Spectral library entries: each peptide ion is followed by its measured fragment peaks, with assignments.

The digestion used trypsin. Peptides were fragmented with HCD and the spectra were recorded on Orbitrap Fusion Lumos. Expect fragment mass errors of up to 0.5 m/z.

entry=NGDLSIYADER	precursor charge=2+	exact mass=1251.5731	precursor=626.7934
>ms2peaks
155.03: 45 b2-NH3
172.06: 255 b2
173.04: 39
175.12: 80 y1
201.13: 44
228.22: 33
243.05: 31
269.10: 56 b3-H2O
270.04: 99 b3-NH3
286.31: 45
287.16: 436 b3
288.12: 51
298.11: 29
304.22: 410 y2
305.20: 40
337.18: 31
339.14: 45
355.18: 75
356.16: 27
365.14: 28
373.19: 27
383.23: 49 b4-NH3
400.21: 35 b4
401.15: 27
406.21: 25
419.28: 63 y3
424.23: 33
425.42: 26
434.21: 28
435.16: 29
451.27: 42
452.19: 102
453.18: 24
469.26: 84 b5-H2O
470.21: 69
487.25: 31 b5
490.27: 147 y4
513.48: 27
537.18: 33
565.46: 26
583.34: 24 b6-NH3
609.34: 30
617.60: 27
618.27: 25
636.30: 40 y5-NH3
653.35: 676 y5
654.39: 216 y5 isotope
766.40: 435 y6
767.43: 145 y6 isotope
835.44: 37 y7-H2O
836.44: 34
853.45: 999 y7
854.43: 408 y7 isotope
855.29: 45
896.57: 44
897.58: 30
966.55: 342 y8
967.58: 164 y8 isotope
1081.54: 137 y9
1082.56: 84 y9 isotope
1138.53: 63 y10
1139.56: 33 y10 isotope
1148.54: 101
1149.52: 55
Est. probability: 0.99

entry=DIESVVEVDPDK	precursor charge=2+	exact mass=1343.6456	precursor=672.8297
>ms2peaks
199.09: 107
201.14: 999 a2
202.11: 72
213.10: 68
217.10: 45
229.13: 387 b2
230.06: 54
244.16: 52 y2-H2O
260.20: 150
262.17: 63 y2
298.18: 83
300.17: 227
314.14: 43
316.17: 49
326.23: 66
328.09: 50
340.16: 47 b3-H2O
341.25: 67 y3-H2O
343.31: 50
358.23: 160 b3
359.23: 738 y3
360.19: 106 y3 isotope
373.24: 50
385.18: 78
397.25: 80
411.26: 53
413.31: 302
414.30: 55
415.26: 51
416.23: 45
427.25: 362 b4-H2O
428.25: 91 b4-H2O isotope
443.29: 59
444.30: 45
445.24: 117 b4
456.28: 42 y4-H2O
472.34: 276
473.26: 100
474.29: 276 y4
481.20: 46
498.33: 93
501.93: 44
509.30: 48
526.34: 235 b5-H2O
527.31: 104 b5-H2O isotope
544.38: 66 b5
573.33: 269 y5
574.37: 70 y5 isotope
628.36: 46
654.40: 86
655.34: 132
656.39: 62
684.36: 60 y6-H2O
702.37: 349 y6
703.32: 118 y6 isotope
801.47: 812 y7
802.48: 283 y7 isotope
900.52: 232 y8
901.48: 74 y8 isotope
987.55: 444 y9
988.57: 206 y9 isotope
1098.59: 106 y10-H2O
1116.58: 391 y10
1117.54: 196 y10 isotope
Est. probability: 0.99

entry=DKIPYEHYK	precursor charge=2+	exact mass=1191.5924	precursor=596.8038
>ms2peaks
183.19: 14
184.22: 18
197.31: 18
198.22: 19
209.18: 55
226.23: 210 b2-H2O
227.18: 36
230.22: 13
241.25: 22
244.23: 275 b2
245.21: 24
260.29: 15
267.17: 22
270.26: 66
285.31: 23
301.23: 41
310.24: 34 y2
311.26: 18
319.26: 13
321.27: 17
322.28: 22
329.31: 58 a3
339.31: 145 b3-H2O
340.26: 63
357.30: 270 b3
358.24: 44 b3 isotope
390.30: 26
418.89: 61 y6(2+)
430.28: 27 y3-NH3
447.32: 105 y3
448.30: 28 y3 isotope
458.27: 35
475.46: 15
499.32: 41
527.32: 110
528.30: 27
556.55: 19
558.28: 15
576.37: 47 y4
577.35: 12 y4 isotope
579.41: 12
587.70: 13
621.35: 28
640.37: 18
662.38: 50
663.40: 19
690.41: 138
691.39: 46
708.41: 31
709.31: 16
734.45: 13
739.47: 48 y5
740.45: 20 y5 isotope
749.47: 17
803.43: 16
818.48: 43 y6-H2O
819.45: 23
836.51: 999 y6
837.47: 485 y6 isotope
883.46: 14
908.51: 81
909.52: 40
949.53: 155 y7
950.49: 78 y7 isotope
Est. probability: 0.99

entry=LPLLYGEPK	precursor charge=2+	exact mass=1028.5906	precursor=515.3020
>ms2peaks
173.20: 19
175.20: 19
183.27: 269 a2
184.26: 29
199.23: 39
201.26: 23
211.27: 292 b2
212.23: 35
226.24: 56 y2-H2O
227.21: 58 y2-NH3
244.28: 346 y2
245.22: 41
255.20: 63
258.18: 19
272.21: 42
324.33: 162 b3
325.28: 36
345.24: 23
350.28: 25
355.33: 24 y3-H2O
369.27: 19
373.29: 18 y3
386.30: 32
409.37: 36 a4
410.42: 23
430.34: 108 y4
431.32: 31 y4 isotope
437.38: 41 b4
459.03: 999 y8(2+)
460.33: 21
463.35: 31
479.25: 26
487.34: 46
497.46: 48
498.33: 24
506.55: 40
518.39: 26
547.40: 46
548.45: 20
572.40: 21
576.40: 27 y5-NH3
593.40: 342 y5
594.38: 113 y5 isotope
631.42: 23
643.49: 23
644.50: 25
645.45: 57
660.44: 51
673.45: 111
674.42: 40
706.46: 513 y6
707.43: 213 y6 isotope
758.50: 22 a7
786.50: 39 b7
787.49: 20 b7 isotope
801.51: 18 y7-H2O
815.57: 22
819.57: 471 y7
820.54: 233 y7 isotope
828.59: 18
860.51: 23
916.59: 278 y8
917.56: 192 y8 isotope
918.57: 43
Est. probability: 0.99

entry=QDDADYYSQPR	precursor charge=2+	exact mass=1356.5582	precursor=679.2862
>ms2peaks
175.08: 138 y1
187.07: 82
198.05: 99
226.11: 130 b2-H2O
227.09: 110
242.14: 102
244.10: 183 b2
255.12: 126
261.12: 269
272.20: 323 y2
274.19: 131
275.18: 112
288.15: 120
341.19: 149 b3-H2O
342.15: 370 b3-NH3
367.10: 79
374.27: 82
381.26: 141
385.17: 108
386.15: 96
391.25: 154
400.26: 98 y3
412.15: 101 b4-H2O
413.16: 237 b4-NH3
431.32: 193
480.36: 108
482.18: 98
487.26: 520 y4
488.30: 140 y4 isotope
510.24: 100
515.30: 82
527.29: 237 b5-H2O
528.22: 297 b5-NH3
529.26: 142
532.33: 84
533.37: 151
551.22: 82
614.53: 137
615.34: 120
628.38: 138
629.48: 128
643.34: 90
644.34: 101
647.88: 101
650.40: 815 y5
651.40: 254 y5 isotope
656.61: 195
661.44: 486
662.34: 211
670.50: 999 precursor-H2O(2+)
813.47: 821 y6
814.42: 295 y6 isotope
928.49: 598 y7
929.46: 259 y7 isotope
988.55: 118
999.54: 206 y8
1000.50: 112 y8 isotope
1099.60: 107
1114.49: 362 y9
1115.50: 255 y9 isotope
1116.62: 233
1117.70: 104
1229.54: 232 y10
1230.56: 138 y10 isotope
Est. probability: 0.99